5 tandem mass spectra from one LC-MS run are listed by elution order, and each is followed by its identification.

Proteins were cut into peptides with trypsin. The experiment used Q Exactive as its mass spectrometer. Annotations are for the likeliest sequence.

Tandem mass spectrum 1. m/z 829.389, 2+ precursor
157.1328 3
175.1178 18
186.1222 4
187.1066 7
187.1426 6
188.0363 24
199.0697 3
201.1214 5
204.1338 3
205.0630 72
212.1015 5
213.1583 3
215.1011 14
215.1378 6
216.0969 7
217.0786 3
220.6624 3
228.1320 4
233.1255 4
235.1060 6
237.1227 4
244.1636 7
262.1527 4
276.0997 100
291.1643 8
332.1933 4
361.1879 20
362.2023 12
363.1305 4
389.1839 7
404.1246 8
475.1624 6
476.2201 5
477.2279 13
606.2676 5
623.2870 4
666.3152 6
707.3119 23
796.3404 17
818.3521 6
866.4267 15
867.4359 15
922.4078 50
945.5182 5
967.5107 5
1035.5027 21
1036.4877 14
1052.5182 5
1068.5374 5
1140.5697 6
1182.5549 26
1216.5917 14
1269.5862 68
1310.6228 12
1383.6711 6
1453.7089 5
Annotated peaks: 204.1338 -> y2 +GK, 291.1643 -> y3 +S, 205.0630 -> b2 +GM(+15.99), 276.0997 -> b3 +A, 389.1839 -> b4 +I, 476.2201 -> b5 +S, 623.2870 -> b6 +F, 1269.5862 -> b12, 186.1222 -> y2-H2O, 187.1066 -> y2-NH3, 212.1015 -> b3-CH4SO, 361.1879 -> a4
Likeliest peptide: GM(+15.99)AISFISTTEDPSGK as its M+1 isotope
Estimated confidence: highly likely, 90%
Also possible: -
Precursor neutral mass: 1656.763 Da (M+1 peak)

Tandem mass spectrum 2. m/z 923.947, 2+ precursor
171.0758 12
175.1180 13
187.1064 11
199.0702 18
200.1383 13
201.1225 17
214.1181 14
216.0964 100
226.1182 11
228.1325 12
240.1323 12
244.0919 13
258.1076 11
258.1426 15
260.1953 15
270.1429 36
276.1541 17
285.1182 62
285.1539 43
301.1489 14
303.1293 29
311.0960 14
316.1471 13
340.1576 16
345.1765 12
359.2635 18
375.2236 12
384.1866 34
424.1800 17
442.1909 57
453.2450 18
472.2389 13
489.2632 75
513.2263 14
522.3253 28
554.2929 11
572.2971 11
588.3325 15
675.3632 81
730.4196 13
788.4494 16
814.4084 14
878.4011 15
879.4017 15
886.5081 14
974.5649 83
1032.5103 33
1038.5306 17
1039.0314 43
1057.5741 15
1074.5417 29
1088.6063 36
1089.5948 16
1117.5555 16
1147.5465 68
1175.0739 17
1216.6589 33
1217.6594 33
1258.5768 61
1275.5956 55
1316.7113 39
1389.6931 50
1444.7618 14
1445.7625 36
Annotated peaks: 276.1541 -> y2 +EK, 375.2236 -> y3 +V, 489.2632 -> y4 +N, 588.3325 -> y5 +V, 675.3632 -> y6 +S, 788.4494 -> y7 +I, 1032.5103 -> y9 +ED, 1147.5465 -> y10 +D, 1275.5956 -> y11 +Q, 345.1765 -> b4, 572.2971 -> b6 +NL, 258.1426 -> y2-H2O, 472.2389 -> y4-NH3, 1258.5768 -> y11-NH3, 270.1429 -> b3-H2O, 442.1909 -> b5-NH3, 554.2929 -> b6-H2O, 285.1539 -> int(LGN), 301.1489 -> int(SVN), 316.1471 -> int(DIS)
Likeliest peptide: SSLGNLQDEDISVNVEK
Estimated confidence: highly likely, 90%
Also possible: -
Precursor neutral mass: 1845.879 Da

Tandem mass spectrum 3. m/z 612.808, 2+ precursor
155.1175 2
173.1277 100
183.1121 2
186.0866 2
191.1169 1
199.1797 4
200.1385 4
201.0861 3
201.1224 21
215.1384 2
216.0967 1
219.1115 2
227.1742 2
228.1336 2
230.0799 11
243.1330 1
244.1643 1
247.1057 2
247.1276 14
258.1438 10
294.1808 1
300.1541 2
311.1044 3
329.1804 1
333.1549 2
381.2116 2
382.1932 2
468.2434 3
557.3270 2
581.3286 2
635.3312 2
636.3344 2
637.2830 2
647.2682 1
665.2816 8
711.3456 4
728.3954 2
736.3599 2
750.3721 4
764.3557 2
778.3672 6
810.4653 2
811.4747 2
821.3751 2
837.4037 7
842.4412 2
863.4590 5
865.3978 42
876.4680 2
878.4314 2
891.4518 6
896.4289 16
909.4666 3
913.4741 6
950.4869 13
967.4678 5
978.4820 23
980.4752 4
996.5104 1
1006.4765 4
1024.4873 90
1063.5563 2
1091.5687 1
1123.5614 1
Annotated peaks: 247.1276 -> y2 +LD, 711.3456 -> y6, 896.4289 -> y8 +GQ, 967.4678 -> y9 +A, 1024.4873 -> y10 +G, 1123.5614 -> y11 +V, 201.1224 -> b2 +TV, 258.1438 -> b3 +G, 329.1804 -> b4 +A, 865.3978 -> b9, 978.4820 -> b10 +I, 1091.5687 -> b11 +L, 1006.4765 -> y10-H2O, 183.1121 -> b2-H2O, 173.1277 -> a2, 837.4037 -> a9, 950.4869 -> a10, 186.0866 -> int(GQ), 199.1797 -> int(IL-CO), 200.1385 -> int(QV-CO), 227.1742 -> int(IL), 228.1336 -> int(QV)
Likeliest peptide: TVGAGQVTEILD + a sodium ion in place of a proton (+21.982 Da) (site open)
Estimated confidence: highly likely, 90%
Also possible: -
Precursor neutral mass: 1223.601 Da

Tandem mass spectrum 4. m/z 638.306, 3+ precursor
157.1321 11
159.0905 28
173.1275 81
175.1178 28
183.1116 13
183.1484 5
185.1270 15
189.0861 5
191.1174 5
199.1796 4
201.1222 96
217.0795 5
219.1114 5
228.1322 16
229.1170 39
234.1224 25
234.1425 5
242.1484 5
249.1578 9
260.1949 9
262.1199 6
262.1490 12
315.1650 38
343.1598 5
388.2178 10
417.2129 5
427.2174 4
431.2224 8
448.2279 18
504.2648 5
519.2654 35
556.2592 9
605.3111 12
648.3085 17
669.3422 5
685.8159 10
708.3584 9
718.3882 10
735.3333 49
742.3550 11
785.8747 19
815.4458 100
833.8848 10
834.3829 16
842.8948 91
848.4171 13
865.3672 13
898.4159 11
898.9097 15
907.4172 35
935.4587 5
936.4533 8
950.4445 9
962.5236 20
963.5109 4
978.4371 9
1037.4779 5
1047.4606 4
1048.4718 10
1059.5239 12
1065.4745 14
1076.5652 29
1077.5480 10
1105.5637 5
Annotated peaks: 175.1178 -> y1 +R, 262.1490 -> y2 +S, 448.2279 -> y3 +W, 519.2654 -> y4 +A, 648.3085 -> y5 +E, 735.3333 -> y6 +S, 848.4171 -> y7 +L, 935.4587 -> y8 +S, 1105.5637 -> y10 +GL, 685.8159 -> y12 2+ +NE(+21.98), 742.3550 -> y13 2+ +L, 785.8747 -> y14 2+ +S, 842.8948 -> y15 2+ +N, 907.4172 -> y16 2+ +E, 229.1170 -> b2 +VE, 343.1598 -> b3 +N, 865.3672 -> b8, 978.4371 -> b9 +L, 1065.4745 -> b10 +S, 833.8848 -> y15-H2O 2+, 834.3829 -> y15-NH3 2+, 898.4159 -> y16-H2O 2+, 898.9097 -> y16-NH3 2+, 1047.4606 -> b10-H2O, 201.1222 -> a2, 315.1650 -> a3, 950.4445 -> a9, 1037.4779 -> a10, 189.0861 -> int(SE-CO), 217.0795 -> int(SE), 228.1322 -> int(LN), 159.0905 -> imm W
Likeliest peptide: VENSLNEGLSLSEAWSR and a sodium ion in place of a proton (+21.982 Da), position not fixed by the fragments
Estimated confidence: highly likely, 90%
Also possible: -
Precursor neutral mass: 1911.896 Da

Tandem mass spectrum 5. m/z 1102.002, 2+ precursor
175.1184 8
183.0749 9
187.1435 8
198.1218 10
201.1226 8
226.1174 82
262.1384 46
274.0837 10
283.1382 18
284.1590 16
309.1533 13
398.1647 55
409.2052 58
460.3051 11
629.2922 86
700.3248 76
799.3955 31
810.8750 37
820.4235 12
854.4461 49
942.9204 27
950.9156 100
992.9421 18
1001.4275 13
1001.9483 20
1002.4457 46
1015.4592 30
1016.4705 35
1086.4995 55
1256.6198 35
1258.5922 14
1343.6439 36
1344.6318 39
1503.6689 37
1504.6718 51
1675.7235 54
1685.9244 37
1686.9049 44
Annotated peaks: 262.1384 -> y2 +DK, 409.2052 -> y3 +F, 629.2922 -> y5 +GY, 700.3248 -> y6 +A, 799.3955 -> y7 +V, 1015.4592 -> y9 +SE, 1086.4995 -> y10 +A, 1256.6198 -> y12 +GL, 1343.6439 -> y13 +S, 1503.6689 -> y14 +C(+57.02), 1675.7235 -> y16 +GD, 950.9156 -> y18 2+ +PQ, 1001.4275 -> y19 2+ +T, 201.1226 -> b2 +LS, 992.9421 -> y19-NH3 2+, 284.1590 -> b3-H2O, 198.1218 -> int(PQ-CO), 226.1174 -> int(PQ), 283.1382 -> int(PQG), 398.1647 -> int(PQGD), 1016.4705 -> y9 13C, 1504.6718 -> y14 13C
Likeliest peptide: LSTPQGDC(+57.02)SGLASEVAGYFDK as its M+1 isotope
Estimated confidence: highly likely, 90%
Also possible: -
Precursor neutral mass: 2201.989 Da (M+1 peak)